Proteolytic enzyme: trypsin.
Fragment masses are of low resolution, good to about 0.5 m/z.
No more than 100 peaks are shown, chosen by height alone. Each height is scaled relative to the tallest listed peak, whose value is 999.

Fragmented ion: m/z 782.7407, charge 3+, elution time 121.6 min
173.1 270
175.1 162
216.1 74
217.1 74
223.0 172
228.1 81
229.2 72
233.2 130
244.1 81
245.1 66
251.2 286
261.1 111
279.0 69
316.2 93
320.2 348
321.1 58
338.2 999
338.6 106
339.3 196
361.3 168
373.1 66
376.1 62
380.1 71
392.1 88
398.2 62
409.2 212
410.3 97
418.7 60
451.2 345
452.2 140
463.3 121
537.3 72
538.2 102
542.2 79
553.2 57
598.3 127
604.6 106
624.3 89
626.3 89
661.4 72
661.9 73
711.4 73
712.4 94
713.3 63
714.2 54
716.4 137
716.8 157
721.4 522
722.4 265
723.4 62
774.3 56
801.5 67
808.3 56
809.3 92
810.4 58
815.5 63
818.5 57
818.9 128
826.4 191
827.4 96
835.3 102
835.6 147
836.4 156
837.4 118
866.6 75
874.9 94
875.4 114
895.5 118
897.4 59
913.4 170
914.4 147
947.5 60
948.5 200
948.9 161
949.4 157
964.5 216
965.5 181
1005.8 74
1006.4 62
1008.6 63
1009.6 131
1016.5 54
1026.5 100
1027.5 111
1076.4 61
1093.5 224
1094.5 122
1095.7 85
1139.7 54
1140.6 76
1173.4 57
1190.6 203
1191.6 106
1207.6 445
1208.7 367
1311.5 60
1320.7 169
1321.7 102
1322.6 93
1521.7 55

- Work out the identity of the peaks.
    338.2 y2 or b3
  721.4 y6
  1207.6 y10
  1208.7 y10 iso1
  320.2 y2-H2O or b3-H2O
  451.2 b4
  173.1 a2
  722.4 y6 iso1
  1093.5 y9
  964.5 y8
  409.2 y3
  948.5 y16++
  826.4 b7
  913.4 b8
  1320.7 y11
  361.3 y6++
  175.1 y1
  452.2 b4 iso1
  818.9 y14++
  598.3 b5
  1094.5 y9 iso1
  895.5 b8-H2O
  875.4 y15++
  604.6 y10++
  835.3 y7
  1321.7 y11 iso1
  1026.5 b9
  827.4 b7 iso1
  624.3 y5
  711.4 b6
  537.3 y4
  1008.6 b9-H2O
  1076.4 y9-NH3
  947.5 y8-NH3
  1139.7 b10

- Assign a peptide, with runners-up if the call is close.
  SIHLFIDSLLNEENPSKAYR 95%; else SIHLFIDSLLNEENPSKYAR 5%
Two adjacent residues could be the other way round.

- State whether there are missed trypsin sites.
  It contains 1, located after K17.

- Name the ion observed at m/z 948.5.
  The annotation at m/z 948.5 is y16++, which stands for the last 16 residues (FIDSLLNEENPSKAYR), charge 2+.

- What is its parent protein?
  Lipoprotein lipase (Lpl, P11152), residues 271 to 290.